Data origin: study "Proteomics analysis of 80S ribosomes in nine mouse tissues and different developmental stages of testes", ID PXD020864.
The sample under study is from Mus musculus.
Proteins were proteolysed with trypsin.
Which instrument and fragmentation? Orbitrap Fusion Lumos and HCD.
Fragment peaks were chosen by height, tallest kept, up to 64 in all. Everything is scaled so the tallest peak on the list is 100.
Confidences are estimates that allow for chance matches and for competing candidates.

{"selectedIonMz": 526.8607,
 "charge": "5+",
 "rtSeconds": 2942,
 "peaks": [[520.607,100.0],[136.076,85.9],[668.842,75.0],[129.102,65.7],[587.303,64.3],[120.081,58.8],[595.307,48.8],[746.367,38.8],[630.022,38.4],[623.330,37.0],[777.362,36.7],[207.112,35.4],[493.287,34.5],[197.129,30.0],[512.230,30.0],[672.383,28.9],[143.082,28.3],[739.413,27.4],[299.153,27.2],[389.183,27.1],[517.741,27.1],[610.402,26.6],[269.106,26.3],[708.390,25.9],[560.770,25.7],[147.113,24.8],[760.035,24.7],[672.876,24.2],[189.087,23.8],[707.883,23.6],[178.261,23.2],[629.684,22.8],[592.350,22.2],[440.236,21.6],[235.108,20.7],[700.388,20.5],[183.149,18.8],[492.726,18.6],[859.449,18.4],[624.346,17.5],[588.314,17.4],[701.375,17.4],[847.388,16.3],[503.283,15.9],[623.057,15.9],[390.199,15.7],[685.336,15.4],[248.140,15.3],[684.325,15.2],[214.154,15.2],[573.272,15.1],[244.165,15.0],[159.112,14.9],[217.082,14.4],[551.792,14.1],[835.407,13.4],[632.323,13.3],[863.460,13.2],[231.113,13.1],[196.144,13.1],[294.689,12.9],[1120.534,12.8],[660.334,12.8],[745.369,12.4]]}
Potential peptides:
1) AAPIHEQTLYKEEPC(cam)YIFHQR, probability 90%
Modified residues: carbamidomethylation on C15
Chemical formula: C119H176N32O34S
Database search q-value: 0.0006
Source protein: Large ribosomal subunit protein mL37 (Mrpl37, Q921S7)
Species: Mus musculus
Observed mass: 2629.267 Da
Peak labels: immonium F 120.081, immonium Y 136.076, b(2) 143.082, y(3) 440.236, y(8)++ 560.770, y(4) 587.303, y(5) 700.388, y(17)+++ 760.035, y(6) 863.460, y(8) 1120.534
Further peaks fit a co-eluting peptide: QLFSDKLNEINEK (3+, m/z 526.61): y(1) 147.113, y(3) 390.199, y(4) 503.283, y(5) 632.323, y(6) 746.367, y(7) 859.449